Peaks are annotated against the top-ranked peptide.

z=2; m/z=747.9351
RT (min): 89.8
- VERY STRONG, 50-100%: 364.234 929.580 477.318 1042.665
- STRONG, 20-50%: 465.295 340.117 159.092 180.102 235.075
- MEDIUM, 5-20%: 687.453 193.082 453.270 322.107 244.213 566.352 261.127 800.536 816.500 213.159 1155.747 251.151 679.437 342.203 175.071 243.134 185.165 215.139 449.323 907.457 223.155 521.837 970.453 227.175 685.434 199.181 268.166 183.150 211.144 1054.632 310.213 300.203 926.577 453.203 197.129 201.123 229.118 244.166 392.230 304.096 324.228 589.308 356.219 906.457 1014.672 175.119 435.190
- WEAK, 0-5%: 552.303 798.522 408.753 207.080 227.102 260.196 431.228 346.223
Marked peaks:
193.08 y2+ +SS
340.12 y3+ +M[Oxidation]
453.20 y4+ +L
227.18 b2+ +LI
364.23 b3+ +H
477.32 b4+ +I
687.45 b6+ +PI
800.54 b7+ +I
929.58 b8+ +E
465.30 b8++
1042.67 b9+ +I
521.84 b9++
1155.75 b10+ +L
175.07 y2-H2O+
322.11 y3-H2O+
435.19 y4-H2O+
346.22 b3-H2O+
199.18 a2+
449.32 a4+
1014.67 a9+
183.15 IP-CO internal
207.08 M[Oxidation]S-CO internal
211.14 IP internal
215.14 IE-CO internal
223.16 IH-CO internal
235.08 M[Oxidation]S internal
243.13 IE internal
251.15 IH internal
261.13 LM[Oxidation] internal
324.23 IPI internal
356.22 IIE internal
453.27 PIIE internal
566.35 PIIEI internal
679.44 PIIEIL internal
Peptide matches:
  LIHIPIIEILM[Oxidation]SS - very strong, 99%
PTMs: oxidation on M11
Precursor error: +1.9 ppm
Bonds covered: 9 of 12
Protein match: Protein transport protein SEC61 gamma subunit, putative (EHI_048170, C4M4A8)
Measured neutral mass: 1493.856 Da
Order taken from the database: P5-I6

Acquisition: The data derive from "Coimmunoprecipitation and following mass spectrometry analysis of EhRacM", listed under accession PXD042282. Biological source: Entamoeba histolytica HM-1:IMSS. Proteolysis: trypsin. Note that the instrument was Orbitrap Fusion Lumos.